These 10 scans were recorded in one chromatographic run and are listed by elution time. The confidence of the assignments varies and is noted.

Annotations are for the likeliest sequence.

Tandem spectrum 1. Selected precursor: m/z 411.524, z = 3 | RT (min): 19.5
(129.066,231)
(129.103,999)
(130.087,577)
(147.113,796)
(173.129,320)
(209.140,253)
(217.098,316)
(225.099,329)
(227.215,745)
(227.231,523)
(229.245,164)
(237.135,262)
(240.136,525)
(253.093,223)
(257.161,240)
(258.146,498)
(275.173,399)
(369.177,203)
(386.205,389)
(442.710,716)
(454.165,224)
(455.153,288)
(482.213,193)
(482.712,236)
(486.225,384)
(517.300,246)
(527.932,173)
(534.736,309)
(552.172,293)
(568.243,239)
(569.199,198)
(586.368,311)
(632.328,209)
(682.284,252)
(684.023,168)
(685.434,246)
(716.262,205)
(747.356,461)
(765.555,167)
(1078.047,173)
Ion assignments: 129.103 [y_1-H2O], 147.113 [y_1], 442.710 [y_7++], 130.087 [y_1-NH3], 258.146 [y_2-NH3], 747.356 [y_6], 275.173 [y_2], 386.205 [y_3-H2O], 486.225 [y_8++], 534.736 [y_9-NH3++], 455.153 [internal SHDD], 517.300 [y_4], 257.161 [y_2-H2O], 632.328 [y_5], 716.262 [b_6]
Likeliest peptide: FNSHDDIEQK
Probability: 0.99
Monoisotopic mass: 1231.5469 Da
Explained intensity: 49%
Bond coverage: 7 of 9
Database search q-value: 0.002
Source protein: H/ACA ribonucleoprotein complex non-core subunit NAF1 (naf1, F1QXL6)
Neutral mass: 1231.550 Da

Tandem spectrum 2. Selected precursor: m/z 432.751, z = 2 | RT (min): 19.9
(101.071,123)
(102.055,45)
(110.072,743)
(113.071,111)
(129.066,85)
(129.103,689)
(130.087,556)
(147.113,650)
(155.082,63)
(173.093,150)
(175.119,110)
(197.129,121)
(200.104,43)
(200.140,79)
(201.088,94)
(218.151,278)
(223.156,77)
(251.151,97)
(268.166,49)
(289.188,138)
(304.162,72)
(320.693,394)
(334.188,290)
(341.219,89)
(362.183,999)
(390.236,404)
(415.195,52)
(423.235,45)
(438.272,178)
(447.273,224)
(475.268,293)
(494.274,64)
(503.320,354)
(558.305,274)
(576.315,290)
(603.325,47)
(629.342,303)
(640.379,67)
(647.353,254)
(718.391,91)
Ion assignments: -
Likeliest peptide: unidentified
Neutral mass: 863.487 Da

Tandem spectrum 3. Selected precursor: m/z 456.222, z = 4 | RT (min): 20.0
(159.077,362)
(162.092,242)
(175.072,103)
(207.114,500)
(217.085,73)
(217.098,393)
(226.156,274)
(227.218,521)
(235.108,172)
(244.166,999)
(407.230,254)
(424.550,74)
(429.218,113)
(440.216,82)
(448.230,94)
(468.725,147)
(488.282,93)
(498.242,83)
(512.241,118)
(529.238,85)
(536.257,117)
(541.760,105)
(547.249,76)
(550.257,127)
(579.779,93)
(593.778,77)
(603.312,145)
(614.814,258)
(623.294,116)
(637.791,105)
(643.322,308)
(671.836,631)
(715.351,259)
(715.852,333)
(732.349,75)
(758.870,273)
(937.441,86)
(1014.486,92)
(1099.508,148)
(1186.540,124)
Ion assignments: 244.166 [y_2], 671.836 [y_14++], 207.114 [a_2], 217.098 [b_2-H2O], 159.077 [internal SA], 715.852 [y_15++ iso1], 643.322 [y_13++], 226.156 [y_2-H2O], 758.870 [y_16++], 715.351 [y_15++], 614.814 [y_12++], 407.230 [y_3], 235.108 [b_2], 429.218 [y_13+++], 175.072 [internal SS], 448.230 [y_14+++]
Likeliest peptide: FSASSGGGGGRGATQHYPK
Probability: 0.90
Monoisotopic mass: 1820.8554 Da
Explained intensity: 64%
Bond coverage: 8 of 18
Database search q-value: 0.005
Source protein: Eukaryotic translation initiation factor 4 gamma 2 (eif4g2a, Q5KTT7)
Neutral mass: 1820.859 Da

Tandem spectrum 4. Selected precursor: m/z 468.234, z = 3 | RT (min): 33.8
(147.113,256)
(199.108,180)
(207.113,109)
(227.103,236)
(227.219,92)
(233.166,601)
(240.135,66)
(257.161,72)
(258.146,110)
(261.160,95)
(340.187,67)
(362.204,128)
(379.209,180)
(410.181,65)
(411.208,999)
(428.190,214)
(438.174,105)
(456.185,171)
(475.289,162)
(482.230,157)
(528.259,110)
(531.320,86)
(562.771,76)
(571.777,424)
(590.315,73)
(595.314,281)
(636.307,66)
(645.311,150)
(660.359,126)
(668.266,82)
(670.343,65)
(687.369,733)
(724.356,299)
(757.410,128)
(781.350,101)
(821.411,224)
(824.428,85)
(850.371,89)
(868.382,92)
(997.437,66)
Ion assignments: -
Likeliest peptide: unknown
Neutral mass: 1401.680 Da
Seems to contain ions of: IFSGSSHPDLSQK, 3+, precursor 468.24. Ions: 147.113 [y_1], 261.160 [b_2], 362.204 [y_3], 475.289 [y_4], 590.315 [y_5], 687.369 [y_6], 824.428 [y_7]

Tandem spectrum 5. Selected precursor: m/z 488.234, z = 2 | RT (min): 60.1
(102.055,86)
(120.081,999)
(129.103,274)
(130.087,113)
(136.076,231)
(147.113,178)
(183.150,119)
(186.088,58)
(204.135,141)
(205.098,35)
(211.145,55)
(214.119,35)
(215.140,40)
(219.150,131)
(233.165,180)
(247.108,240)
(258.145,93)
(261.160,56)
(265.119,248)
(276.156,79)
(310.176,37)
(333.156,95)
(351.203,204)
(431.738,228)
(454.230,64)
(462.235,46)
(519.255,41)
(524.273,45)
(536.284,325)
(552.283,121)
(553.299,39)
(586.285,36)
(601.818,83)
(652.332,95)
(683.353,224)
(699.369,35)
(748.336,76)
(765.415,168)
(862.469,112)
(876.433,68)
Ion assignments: 120.081 [immonium F], 536.284 [y_5], 129.103 [y_1-H2O], 265.119 [a_2], 136.076 [immonium Y], 683.353 [y_6], 351.203 [y_3], 147.113 [y_1], 204.135 [y_2], 130.087 [y_1-NH3], 333.156 [internal FGQ], 102.055 [a_1], 186.088 [internal GQ], 462.235 [y_4-NH3], 519.255 [y_5-NH3], 205.098 [internal FG]
Likeliest peptide: EYFGQFGK
Probability: 0.90
Monoisotopic mass: 974.4498 Da
Explained intensity: 60%
Bond coverage: 5 of 7
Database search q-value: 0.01
Source protein: Heterogeneous nuclear ribonucleoprotein A1a isoform X1 (hnrnpa1a, A0A8M9QHJ0)
Neutral mass: 974.453 Da

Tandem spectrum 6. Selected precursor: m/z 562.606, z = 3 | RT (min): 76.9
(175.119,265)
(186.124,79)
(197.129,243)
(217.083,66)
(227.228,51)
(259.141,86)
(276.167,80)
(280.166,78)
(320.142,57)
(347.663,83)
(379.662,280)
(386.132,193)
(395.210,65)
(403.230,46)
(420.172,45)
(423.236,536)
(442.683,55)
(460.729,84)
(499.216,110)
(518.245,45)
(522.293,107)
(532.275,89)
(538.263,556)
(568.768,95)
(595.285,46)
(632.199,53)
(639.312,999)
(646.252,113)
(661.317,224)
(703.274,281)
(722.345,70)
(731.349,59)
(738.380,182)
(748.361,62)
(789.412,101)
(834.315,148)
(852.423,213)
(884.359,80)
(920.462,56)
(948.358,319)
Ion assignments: -
Likeliest peptide: no confident match
Neutral mass: 1684.796 Da

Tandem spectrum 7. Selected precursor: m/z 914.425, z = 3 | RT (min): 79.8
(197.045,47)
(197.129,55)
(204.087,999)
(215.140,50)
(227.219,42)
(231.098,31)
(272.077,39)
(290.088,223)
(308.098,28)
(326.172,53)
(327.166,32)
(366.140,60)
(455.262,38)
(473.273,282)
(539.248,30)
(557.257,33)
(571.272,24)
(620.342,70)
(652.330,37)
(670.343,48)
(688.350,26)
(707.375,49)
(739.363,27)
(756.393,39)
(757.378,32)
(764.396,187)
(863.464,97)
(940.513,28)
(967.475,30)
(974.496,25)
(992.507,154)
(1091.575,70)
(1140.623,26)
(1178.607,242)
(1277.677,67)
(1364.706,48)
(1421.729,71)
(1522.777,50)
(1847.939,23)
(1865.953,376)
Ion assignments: -
Likeliest peptide: not identified
Neutral mass: 2740.253 Da

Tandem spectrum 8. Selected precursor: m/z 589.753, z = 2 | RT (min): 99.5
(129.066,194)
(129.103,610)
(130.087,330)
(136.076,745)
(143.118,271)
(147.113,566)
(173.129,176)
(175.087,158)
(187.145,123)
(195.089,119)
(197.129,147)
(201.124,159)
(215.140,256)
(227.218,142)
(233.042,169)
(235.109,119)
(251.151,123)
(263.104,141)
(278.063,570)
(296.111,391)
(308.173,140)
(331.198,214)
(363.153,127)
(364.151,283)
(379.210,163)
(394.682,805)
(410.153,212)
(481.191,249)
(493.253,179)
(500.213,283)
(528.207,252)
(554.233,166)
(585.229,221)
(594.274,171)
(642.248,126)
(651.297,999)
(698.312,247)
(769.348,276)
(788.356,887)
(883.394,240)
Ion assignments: 129.103 [y_1-H2O], 147.113 [y_1], 296.111 [y_2], 130.087 [y_1-NH3], 883.394 [b_8], 585.229 [b_5], 594.274 [y_5], 642.248 [b_6]
Likeliest peptide: VHC[+45.9877]AQGIQC[+45.9877]K
Probability: 0.40
Neutral mass: 1177.491 Da

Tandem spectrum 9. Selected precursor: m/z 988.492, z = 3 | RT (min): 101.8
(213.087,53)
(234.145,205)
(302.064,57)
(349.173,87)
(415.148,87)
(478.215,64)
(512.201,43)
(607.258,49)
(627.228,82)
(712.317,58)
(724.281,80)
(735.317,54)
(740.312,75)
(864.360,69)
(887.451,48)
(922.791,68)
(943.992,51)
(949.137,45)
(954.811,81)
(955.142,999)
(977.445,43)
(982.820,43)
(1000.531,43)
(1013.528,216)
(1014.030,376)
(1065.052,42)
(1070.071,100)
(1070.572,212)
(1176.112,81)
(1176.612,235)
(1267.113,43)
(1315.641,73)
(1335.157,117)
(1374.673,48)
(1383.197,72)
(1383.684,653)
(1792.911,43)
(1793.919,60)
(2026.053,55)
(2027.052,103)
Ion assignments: -
Likeliest peptide: unknown
Neutral mass: 2962.454 Da

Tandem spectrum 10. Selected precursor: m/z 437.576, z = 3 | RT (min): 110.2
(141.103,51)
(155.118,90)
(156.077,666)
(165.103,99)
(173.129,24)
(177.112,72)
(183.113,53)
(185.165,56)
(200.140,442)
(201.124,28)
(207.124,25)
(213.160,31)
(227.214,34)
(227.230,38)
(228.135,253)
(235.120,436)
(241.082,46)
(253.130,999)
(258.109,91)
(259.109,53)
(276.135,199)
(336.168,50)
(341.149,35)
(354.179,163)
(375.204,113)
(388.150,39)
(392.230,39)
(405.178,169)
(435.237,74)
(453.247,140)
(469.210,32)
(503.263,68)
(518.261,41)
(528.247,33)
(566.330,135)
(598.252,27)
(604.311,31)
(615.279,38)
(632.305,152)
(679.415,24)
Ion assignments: -
Likeliest peptide: no confident match
Neutral mass: 1309.706 Da

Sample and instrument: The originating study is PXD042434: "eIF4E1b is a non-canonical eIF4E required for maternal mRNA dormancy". The specimen is from Danio rerio. Digestion enzyme: trypsin. Precursors were fragmented using HCD.